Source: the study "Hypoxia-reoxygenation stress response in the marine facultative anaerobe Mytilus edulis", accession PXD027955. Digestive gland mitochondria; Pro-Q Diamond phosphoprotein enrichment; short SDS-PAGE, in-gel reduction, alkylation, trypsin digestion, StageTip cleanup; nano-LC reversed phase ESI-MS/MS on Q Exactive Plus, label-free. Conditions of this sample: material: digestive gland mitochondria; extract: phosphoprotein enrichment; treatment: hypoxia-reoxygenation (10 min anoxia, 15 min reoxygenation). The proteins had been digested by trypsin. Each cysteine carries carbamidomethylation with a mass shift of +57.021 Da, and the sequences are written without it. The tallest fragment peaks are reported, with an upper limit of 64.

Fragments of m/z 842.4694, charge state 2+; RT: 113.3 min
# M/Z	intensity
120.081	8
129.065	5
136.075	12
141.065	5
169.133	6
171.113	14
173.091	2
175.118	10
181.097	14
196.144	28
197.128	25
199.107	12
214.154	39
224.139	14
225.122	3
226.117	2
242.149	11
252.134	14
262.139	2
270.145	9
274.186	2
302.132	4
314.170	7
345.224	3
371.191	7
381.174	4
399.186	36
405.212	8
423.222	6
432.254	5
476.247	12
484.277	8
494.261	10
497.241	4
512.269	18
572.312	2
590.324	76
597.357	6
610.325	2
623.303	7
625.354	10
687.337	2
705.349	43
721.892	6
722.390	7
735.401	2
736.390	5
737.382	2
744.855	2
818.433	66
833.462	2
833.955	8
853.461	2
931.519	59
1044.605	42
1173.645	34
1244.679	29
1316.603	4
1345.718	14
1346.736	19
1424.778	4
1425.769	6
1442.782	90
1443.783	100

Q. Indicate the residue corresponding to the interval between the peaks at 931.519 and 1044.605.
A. The gap is 113.086, which matches leucine or isoleucine (L/I), residue mass 113.084.

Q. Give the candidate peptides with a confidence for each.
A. QLPTAELLLDGTSAVR
Probability: 0.99

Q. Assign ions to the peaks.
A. 1443.783 (y14 M+1) | 1442.782 (y14) | 590.324 (y6) | 818.433 (y8) | 931.519 (y9) | 705.349 (y7) | 1044.605 (y10) | 214.154 (a2) | 399.186 (internal PTAE) | 1173.645 (y11) | 1244.679 (y12) | 512.269 (internal PTAEL) | 224.139 (b2-H2O) | 1345.718 (y13) | 171.113 (internal AV) | 181.097 (internal PT-H2O) | 252.134 (internal PTA-H2O) | 199.107 (internal PT) | 242.149 (b2) | 625.354 (internal PTAELL) | 494.261 (b5-NH3) | 175.118 (y1) | 270.145 (internal PTA) | 833.955 (precursor-NH3^2) | 314.170 (internal AEL) | 623.303 (b6-NH3) | 722.390 (y14^2 M+1) | 1425.769 (y14-H2O M+1) | 721.892 (y14^2) | 423.222 (b4-NH3) | 736.390 (b7-NH3) | 432.254 (y4) | 1424.778 (y14-H2O) | 302.132 (internal TAE) | 345.224 (y3) | 225.122 (b2-NH3) | 833.462 (precursor-H2O^2) | 173.091 (internal TA) | 687.337 (y7-H2O) | 572.312 (y6-H2O) | 735.401 (b7-H2O) | 274.186 (y2)